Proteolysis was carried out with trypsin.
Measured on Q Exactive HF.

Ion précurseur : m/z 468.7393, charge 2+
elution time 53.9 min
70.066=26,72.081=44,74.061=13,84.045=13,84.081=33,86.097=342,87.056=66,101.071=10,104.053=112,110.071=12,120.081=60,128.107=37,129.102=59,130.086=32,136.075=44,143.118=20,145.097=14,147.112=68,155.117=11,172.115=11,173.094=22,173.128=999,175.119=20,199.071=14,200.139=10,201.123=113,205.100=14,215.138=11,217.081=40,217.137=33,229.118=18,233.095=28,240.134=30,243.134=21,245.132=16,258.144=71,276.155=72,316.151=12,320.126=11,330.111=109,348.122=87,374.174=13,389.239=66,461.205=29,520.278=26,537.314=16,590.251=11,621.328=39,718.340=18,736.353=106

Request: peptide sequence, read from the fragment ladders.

The precursor ion (m/z 468.7393, charge 2+) has a neutral mass of 935.464 Da.

y ions: C-terminus first, starting mass water plus a proton (19.018):
y1 147.112: +128.094 = K
y2 276.155: +129.043 = E
y3 389.239: +113.084 = L/I
y4 520.278: +131.039 = M
y5 621.328: +101.050 = T
y6 736.353: +115.025 = D
Step from the final y ion to the whole peptide (MH+): 200.12 = maybe L/I + S, or T + V; order not shown

b series, N-terminal end first, starting from the mass of a proton (1.007):
b2 201.123: +200.116 = maybe L/I + S, or T + V; order not shown
b3 316.151: +115.028 = D

What the steps support is <200.116>DTMLEK; they leave the rest open. Read L as L or I.

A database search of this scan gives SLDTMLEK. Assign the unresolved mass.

Gap 200.116 -> SL (200.116)
Its calculated mass is 935.463 Da, and the precursor gives 935.464.

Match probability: 0.99
Ion assignments:
* 173.128 = a2
* 86.097 = immonium L/I
* 201.123 = b2
* 104.053 = immonium M
* 330.111 = internal-DTM-H2O
* 736.353 = y6
* 348.122 = internal-DTM
* 276.155 = y2
* 258.144 = y2-H2O
* 147.112 = y1
* 389.239 = y3
* 129.102 = y1-H2O
* 217.081 = internal-DT
* 621.328 = y5
* 84.081 = immonium K-NH3
* 217.137 = internal-ML-CO
* 130.086 = y1-NH3
* 461.205 = internal-LDTM
* 233.095 = internal-TM
* 520.278 = y4
* 243.134 = internal-LE
* 718.340 = y6-H2O
* 229.118 = internal-LD
* 245.132 = internal-ML
* 205.100 = internal-TM-CO
* 199.071 = internal-DT-H2O
* 74.061 = immonium T
* 374.174 = internal-MLE
* 84.045 = immonium E-H2O
* 316.151 = b3
* 215.138 = internal-LE-CO